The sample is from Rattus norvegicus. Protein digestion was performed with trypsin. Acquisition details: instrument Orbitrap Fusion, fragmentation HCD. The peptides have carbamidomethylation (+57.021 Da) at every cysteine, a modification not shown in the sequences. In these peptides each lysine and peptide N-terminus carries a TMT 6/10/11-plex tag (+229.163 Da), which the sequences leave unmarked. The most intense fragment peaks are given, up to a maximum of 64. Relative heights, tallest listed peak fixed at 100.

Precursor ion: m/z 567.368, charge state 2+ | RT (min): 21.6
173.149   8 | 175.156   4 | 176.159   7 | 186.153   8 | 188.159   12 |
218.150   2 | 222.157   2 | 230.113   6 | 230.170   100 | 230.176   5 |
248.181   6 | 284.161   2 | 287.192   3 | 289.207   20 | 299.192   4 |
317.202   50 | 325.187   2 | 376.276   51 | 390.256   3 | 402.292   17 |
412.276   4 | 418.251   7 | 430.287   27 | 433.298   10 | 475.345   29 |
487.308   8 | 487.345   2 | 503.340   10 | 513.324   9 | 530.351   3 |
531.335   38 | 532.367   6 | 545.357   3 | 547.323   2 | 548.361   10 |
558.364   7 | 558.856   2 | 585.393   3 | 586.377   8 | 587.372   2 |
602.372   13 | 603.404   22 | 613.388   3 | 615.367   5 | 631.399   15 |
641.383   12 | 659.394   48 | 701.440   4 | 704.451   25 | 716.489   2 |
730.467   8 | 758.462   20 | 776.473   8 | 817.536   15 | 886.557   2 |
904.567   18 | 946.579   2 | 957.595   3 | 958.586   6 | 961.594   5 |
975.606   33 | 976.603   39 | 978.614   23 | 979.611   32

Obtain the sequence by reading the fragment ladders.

Precursor (2+) at m/z 567.368: neutral mass 1132.721 Da.

y ladder from the C-terminus, baseline water + proton = 19.018:
y1 376.276: +357.258 = K(+229.16)
y2 433.298: +57.022 = G
y3 532.367: +99.069 = V
y4 603.404: +71.037 = A
y5 716.489: +113.085 = L/I
y6 817.536: +101.047 = T
Beyond the last y ion, up to the whole peptide (MH+): 316.19 = S with the terminal +229.16

b series from the N-terminal end, starting value H+ (1.007):
b1 317.202: +316.195 = S with the terminal +229.16
b2 418.251: +101.049 = T
b3 531.335: +113.084 = L/I
b4 602.372: +71.037 = A
b5 701.440: +99.068 = V
b6 758.462: +57.022 = G
Last b ion to MH+ minus water: 357.26 = K(+229.16)

Answer: the peptide is STLAVGK, with calculated mass 1132.722 Da. These steps cannot tell L from I.

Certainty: firm
Fragment annotation:
376.276 → y1 +K
433.298 → y2 +G
532.367 → y3 +V
603.404 → y4 +A
716.489 → y5 +L
817.536 → y6 +T
317.202 → b1 +S
418.251 → b2 +T
531.335 → b3 +L
602.372 → b4 +A
701.440 → b5 +V
758.462 → b6 +G
585.393 → y4-H2O
586.377 → y4-NH3
513.324 → b3-H2O
289.207 → a1
390.256 → a2
503.340 → a3
730.467 → a6
558.364 → parent-H2O 2+
558.856 → parent-NH3 2+
230.170 → tag ion